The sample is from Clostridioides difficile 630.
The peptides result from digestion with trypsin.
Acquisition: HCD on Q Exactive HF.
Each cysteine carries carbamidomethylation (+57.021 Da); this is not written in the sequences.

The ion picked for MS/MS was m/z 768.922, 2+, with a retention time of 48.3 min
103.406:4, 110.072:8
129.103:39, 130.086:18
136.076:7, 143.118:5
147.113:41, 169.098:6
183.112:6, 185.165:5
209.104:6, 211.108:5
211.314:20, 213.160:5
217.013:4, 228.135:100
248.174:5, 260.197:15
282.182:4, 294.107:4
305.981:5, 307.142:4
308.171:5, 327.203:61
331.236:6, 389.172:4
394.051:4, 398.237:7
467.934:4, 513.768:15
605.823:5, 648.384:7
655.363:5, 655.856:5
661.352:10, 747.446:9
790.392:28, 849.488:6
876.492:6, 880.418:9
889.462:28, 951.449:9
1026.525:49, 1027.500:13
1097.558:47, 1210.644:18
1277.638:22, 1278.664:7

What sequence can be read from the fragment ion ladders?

Precursor m/z 768.922, charge 2+, neutral mass 1535.829 Da.

y series, read from the C-terminus, starting from water plus a proton (19.018):
y1 147.113: +128.095 = K
y2 260.197: +113.084 = L/I
y3 331.236: +71.039 = A
y 661.352: +330.116 = a stretch that the mass alone does not identify
y 790.392: +129.040 = E
y 889.462: +99.070 = V
y 1026.525: +137.063 = H
y 1097.558: +71.033 = A
y 1210.644: +113.086 = L/I
End of the y ladder to MH+: 326.19 = a stretch that the mass alone does not identify

Stepping through the b ions from the N-terminus, beginning from a proton (1.007):
b2 228.135: +227.128 = maybe A + R, or L/I + N, or Q + V; order not shown
b3 327.203: +99.068 = V
b 648.384: +321.181 = a stretch that the mass alone does not identify
b 747.446: +99.062 = V
b 876.492: +129.046 = E
b 1277.638: +401.146 = a stretch that the mass alone does not identify
Interval from the last b ion to the full peptide (MH+ less H2O): 241.19 = maybe K + L/I; order not shown

These steps get as far as <gap 227.128>VLAHVE<gap 330.116>ALK, leaving the gaps open. Leu and Ile weigh the same, so both are written L.

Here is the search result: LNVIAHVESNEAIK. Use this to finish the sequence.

227.128: LN, 227.127 by calculation
330.116: SNE, 330.118 by calculation
Peptide mass: 1535.831 Da (calculated).

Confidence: 0.99
Fragment matches: 110.072 is H immonium, 129.103 is y1-H2O, 130.086 is y1-NH3, 147.113 is y1, 185.165 is int. VI-CO, 209.104 is int. AH, 211.108 is b2-NH3, 213.160 is int. VI, 228.135 is b2, 260.197 is y2, 308.171 is int. AHV, 327.203 is b3, 331.236 is y3, 398.237 is int. NVIA, 513.768 is y9(2+), 605.823 is y11(2+), 648.384 is b6, 655.363 is y12(2+), 661.352 is y6, 747.446 is b7, 790.392 is y7, 876.492 is b8, 889.462 is y8, 1026.525 is y9, 1097.558 is y10, 1210.644 is y11, 1277.638 is b12